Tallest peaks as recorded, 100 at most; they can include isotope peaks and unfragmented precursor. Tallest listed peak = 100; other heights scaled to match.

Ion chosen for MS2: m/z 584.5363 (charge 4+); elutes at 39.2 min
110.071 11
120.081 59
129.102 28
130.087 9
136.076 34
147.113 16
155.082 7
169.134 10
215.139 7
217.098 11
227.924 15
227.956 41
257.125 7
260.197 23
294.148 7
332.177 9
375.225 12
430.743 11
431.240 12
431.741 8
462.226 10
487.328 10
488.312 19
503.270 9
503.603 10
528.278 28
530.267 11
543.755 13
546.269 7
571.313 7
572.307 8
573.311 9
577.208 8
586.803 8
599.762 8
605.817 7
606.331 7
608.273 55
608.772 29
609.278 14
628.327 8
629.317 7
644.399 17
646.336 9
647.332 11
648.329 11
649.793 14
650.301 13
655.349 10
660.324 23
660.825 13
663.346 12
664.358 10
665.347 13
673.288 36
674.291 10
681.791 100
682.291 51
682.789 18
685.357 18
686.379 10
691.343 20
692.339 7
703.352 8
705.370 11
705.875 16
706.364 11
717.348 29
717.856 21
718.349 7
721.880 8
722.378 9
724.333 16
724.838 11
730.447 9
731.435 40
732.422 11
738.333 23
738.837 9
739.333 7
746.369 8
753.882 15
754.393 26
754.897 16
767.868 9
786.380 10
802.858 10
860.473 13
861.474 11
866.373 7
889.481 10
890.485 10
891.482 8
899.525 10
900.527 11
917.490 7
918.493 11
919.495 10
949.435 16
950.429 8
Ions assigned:
147.11,y1
260.20,y2
375.23,y3
488.31,y4
644.40,y6
731.44,y7
860.47,y8
430.74,y8^2
673.29,b6
786.38,b7
949.44,b8
543.76,b9^2
608.27,b10^2
681.79,b11^2
738.33,b12^2
802.86,b13^2
129.10,y1-H2O
130.09,y1-NH3
599.76,b10-NH3^2
866.37,b15-NH3^2
577.21,YHEM[Oxidation] internal
110.07,H immonium
136.08,Y immonium
608.77,b10^2 13C
609.28,b10^2 13C2
674.29,b6 13C
682.29,b11^2 13C
682.79,b11^2 13C2
738.84,b12^2 13C
739.33,b12^2 13C2
861.47,y8 13C
ID: TREGNDLYHEM[Oxidation]IESGVIN[Deamidated]LK (prob. 0.99)
Formula: C99H159N27O36S | Monoisotopic mass: 2334.1162 Da | Matched intensity: 44% | Order taken from the database: T1-D6, G15-V16

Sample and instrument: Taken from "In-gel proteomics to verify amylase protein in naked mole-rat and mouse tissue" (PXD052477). The study covers Mus musculus and Heterocephalus glaber. Sample conditions: extract: in-gel tryptic digest. Peptides were generated by digestion with trypsin. For these measurements the instrument was Orbitrap Exploris 480 and fragmentation was done by HCD.